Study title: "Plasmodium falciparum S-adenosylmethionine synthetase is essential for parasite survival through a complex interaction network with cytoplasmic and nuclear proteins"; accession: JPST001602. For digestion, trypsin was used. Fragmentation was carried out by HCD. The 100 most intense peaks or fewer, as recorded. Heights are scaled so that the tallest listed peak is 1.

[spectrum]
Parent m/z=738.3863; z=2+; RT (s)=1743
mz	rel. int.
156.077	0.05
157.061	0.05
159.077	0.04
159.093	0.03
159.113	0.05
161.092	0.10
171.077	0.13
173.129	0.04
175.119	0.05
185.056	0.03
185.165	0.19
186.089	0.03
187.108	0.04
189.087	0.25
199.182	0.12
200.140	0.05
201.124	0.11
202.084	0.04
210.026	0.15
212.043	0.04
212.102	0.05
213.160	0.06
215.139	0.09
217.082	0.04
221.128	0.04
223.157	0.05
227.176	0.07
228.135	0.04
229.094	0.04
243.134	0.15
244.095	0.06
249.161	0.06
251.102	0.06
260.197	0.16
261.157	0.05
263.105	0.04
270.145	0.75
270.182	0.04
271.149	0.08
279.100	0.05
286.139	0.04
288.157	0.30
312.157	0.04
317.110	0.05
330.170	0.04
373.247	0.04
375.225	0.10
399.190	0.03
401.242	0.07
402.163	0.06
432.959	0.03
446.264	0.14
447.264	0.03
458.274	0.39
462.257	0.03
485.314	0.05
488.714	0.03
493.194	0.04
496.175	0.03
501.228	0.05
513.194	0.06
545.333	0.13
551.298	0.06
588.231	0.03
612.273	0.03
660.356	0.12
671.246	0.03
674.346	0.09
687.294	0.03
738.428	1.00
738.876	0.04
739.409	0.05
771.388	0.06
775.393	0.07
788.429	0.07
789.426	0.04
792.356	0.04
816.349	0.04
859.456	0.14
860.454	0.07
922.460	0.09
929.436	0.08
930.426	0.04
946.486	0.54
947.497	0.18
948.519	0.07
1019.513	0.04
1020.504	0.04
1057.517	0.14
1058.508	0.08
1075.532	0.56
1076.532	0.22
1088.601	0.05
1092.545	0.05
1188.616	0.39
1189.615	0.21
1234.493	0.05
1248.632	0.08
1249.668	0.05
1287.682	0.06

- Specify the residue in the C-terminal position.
  Lysine (K)

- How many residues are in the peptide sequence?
  14 residues long.

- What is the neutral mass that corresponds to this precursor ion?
  It comes to 1474.758 Da, via (m/z − 1.00728) × 2.

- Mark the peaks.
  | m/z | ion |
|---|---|
| 260.197 | y2+ |
| 375.225 | y3+ |
| 446.264 | y4+ |
| 545.333 | y5+ |
| 660.356 | y6+ |
| 788.429 | y7+ |
| 859.456 | y8+ |
| 946.486 | y9+ |
| 1075.532 | y10+ |
| 1188.616 | y11+ |
| 1287.682 | y12+ |
| 189.087 | b2+ |
| 288.157 | b3+ |
| 401.242 | b4+ |
| 771.388 | y7-NH3+ |
| 1057.517 | y10-H2O+ |
| 171.077 | b2-H2O+ |
| 270.145 | b3-H2O+ |
| 161.092 | a2+ |
| 373.247 | a4+ |
| 159.077 | SA internal |
| 159.113 | SV-CO internal |
| 185.165 | VI-CO internal |
| 187.108 | SV internal |
| 213.160 | VI internal |
| 215.139 | IE-CO internal |
| 217.082 | ES internal |
| 243.134 | IE internal |
| 244.095 | QD internal |
| 286.139 | DVA internal |
| 312.157 | IES-H2O internal |
| 330.170 | IES internal |
| 402.163 | SAQD internal |
| 271.149 | b3-H2O+ 13C |
| 447.264 | y4+ 13C |
| 789.426 | y7+ 13C |
| 860.454 | y8+ 13C |
| 947.497 | y9+ 13C |
| 1076.532 | y10+ 13C |
| 1189.615 | y11+ 13C |

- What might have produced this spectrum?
  TSVIESAQDVADLK
Certainty: 99%

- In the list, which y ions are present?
  y2, y3, y4, y5, y6, y7, y8, y9, y10, y11 and y12.

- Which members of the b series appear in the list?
  b2, b3 and b4.